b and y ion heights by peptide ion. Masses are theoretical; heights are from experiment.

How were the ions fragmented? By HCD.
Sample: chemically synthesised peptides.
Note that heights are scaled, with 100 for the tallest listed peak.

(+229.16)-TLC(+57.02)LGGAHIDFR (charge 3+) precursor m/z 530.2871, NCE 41
175.119,18 y1+
322.187,100 y2+
331.218,23 b1+
344.182,10 y5++
437.214,14 y3+
444.302,37 b2+
520.281,2 b8++
550.298,14 y4+
604.333,39 b3+
634.337,1 b10++
687.357,9 y5+
717.417,6 b4+
758.394,3 y6+
774.438,10 b5+
815.416,6 y7+
831.460,24 b6+
872.437,15 y8+
902.497,13 b7+
985.521,3 y9+
1145.552,1 y10+

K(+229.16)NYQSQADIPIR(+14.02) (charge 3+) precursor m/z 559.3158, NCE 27
189.135,35 y1+
200.139,4 y3++
302.219,20 y2+
318.189,24 b3++
382.219,15 b4++
399.271,53 y3+
425.735,24 b5++
457.259,7 y8++
472.308,100 b2+
489.764,6 b6++
512.355,37 y4+
525.282,25 b7++
582.796,10 b8++
627.382,59 y5+
635.371,46 b3+
687.864,38 b10++
698.420,72 y6+
763.430,28 b4+
826.478,30 y7+
850.462,10 b5+
913.510,69 y8+

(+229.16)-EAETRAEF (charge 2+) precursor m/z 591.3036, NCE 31
166.086,12 y1+
295.129,2 y2+
359.213,15 b1+
366.166,3 y3+
408.724,28 b5++
430.250,11 b2+
444.243,6 b6++
508.764,56 b7++
522.267,2 y4+
559.292,100 b3+
623.315,59 y5+
660.340,9 b4+
752.357,5 y6+
816.441,3 b5+
823.394,26 y7+

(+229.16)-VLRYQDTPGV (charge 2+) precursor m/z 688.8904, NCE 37
175.108,2 y2+
272.160,47 y3+
329.239,9 b1+
373.208,4 y4+
442.323,5 b2+
445.276,5 b5++
502.790,100 b6++
553.314,15 b7++
598.424,2 b3+
601.840,3 b8++
630.351,10 b9++
761.487,2 b4+
889.546,1 b5+
935.458,1 y8+
1004.573,14 b6+
1048.542,4 y9+
1105.620,5 b7+

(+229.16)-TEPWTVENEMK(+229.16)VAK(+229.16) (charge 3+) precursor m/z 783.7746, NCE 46
331.218,75 b1+
376.276,61 y1+
447.313,49 y2+
452.323,3 y4++
460.260,100 b2+
517.843,4 y5++
546.381,31 y3+
557.313,18 b3+
582.365,2 y6++
639.386,3 y7++
703.908,1 y8++
743.393,20 b4+
753.442,2 y9++
803.966,1 y10++
844.440,21 b5+
902.471,3 b11++
903.639,6 y4+
943.509,7 b6+
1034.680,4 y5+
1072.551,7 b7+
1163.722,1 y6+
1186.594,4 b8+
1277.765,2 y7+
1315.637,4 b9+
1406.808,1 y8+
1446.677,1 b10+

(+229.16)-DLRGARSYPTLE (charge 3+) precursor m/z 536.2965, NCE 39
148.060,20 y1+
261.145,11 y2+
307.695,7 b3++
345.197,100 b1+
449.775,2 b6++
458.281,3 b2+
459.245,3 y4+
493.291,9 b7++
574.822,1 b8++
623.349,3 b9++
631.846,24 y11++
673.873,2 b10++
993.500,2 y9+

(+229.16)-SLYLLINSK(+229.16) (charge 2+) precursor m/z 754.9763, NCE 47
317.202,84 b1+
376.276,17 y1+
430.286,78 b2+
463.308,19 y2+
577.351,21 y3+
593.350,100 b3+
690.435,12 y4+
706.434,54 b4+
803.519,7 y5+
819.518,17 b5+
916.603,3 y6+
932.602,2 b6+
1079.666,1 y7+